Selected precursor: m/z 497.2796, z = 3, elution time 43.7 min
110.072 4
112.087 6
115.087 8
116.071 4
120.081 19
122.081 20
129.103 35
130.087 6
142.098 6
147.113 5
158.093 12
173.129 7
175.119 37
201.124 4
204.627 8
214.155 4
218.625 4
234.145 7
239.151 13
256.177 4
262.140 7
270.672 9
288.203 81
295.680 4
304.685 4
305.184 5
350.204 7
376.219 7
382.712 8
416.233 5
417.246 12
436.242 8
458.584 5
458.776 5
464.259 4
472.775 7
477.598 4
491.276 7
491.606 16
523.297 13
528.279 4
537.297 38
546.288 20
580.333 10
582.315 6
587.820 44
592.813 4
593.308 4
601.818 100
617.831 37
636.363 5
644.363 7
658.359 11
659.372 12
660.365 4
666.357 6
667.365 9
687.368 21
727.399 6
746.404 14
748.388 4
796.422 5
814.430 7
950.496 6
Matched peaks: 175.119 [y1 +R], 288.203 [y2 +L], 417.246 [y3 +E], 546.288 [y4 +E], 659.372 [y5 +L], 746.404 [y6 +S], 950.496 [y8 +GF], 582.315 [y10++ +GR], 617.831 [y11++ +A], 256.177 [b2 +VR], 270.672 [b5++ +AGR], 416.233 [b8++ +GFS], 472.775 [b9++ +L], 537.297 [b10++ +E], 601.818 [b11++ +E], 658.359 [b12++ +L], 158.093 [y1-NH3], 528.279 [y4-H2O], 687.368 [y12-NH3++], 239.151 [b2-NH3], 580.333 [b6-NH3], 727.399 [b7-NH3], 814.430 [b8-NH3], 464.259 [b9-NH3++], 592.813 [b11-H2O++], 593.308 [b11-NH3++], 491.276 [precursor-H2O+++], 491.606 [precursor-NH3+++], 173.129 [int(SL-CO)], 201.124 [int(SL)], 112.087 [imm. R-NH3], 120.081 [imm. F]
Potential peptides:
  VRAGRGFSLEELR | 99%
Elemental formula: C64H108N22O19 | Calculated mass: 1488.8161 Da | Error: +0.6 ppm | Bond coverage: 9 of 12 | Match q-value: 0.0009 | Neutral mass: 1488.817 Da | Order not fixed by the main ion series: V1-R2, G4-R5, G6-F7

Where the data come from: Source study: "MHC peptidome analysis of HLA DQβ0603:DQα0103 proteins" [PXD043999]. Sample origin: Homo sapiens. Conditions of this sample: material: EBV-transformed B cell line, HLA-DQ peptidome. Keep in mind that nobody digested this sample with a protease before measuring it. Recorded with HCD fragmentation (instrument: Q Exactive).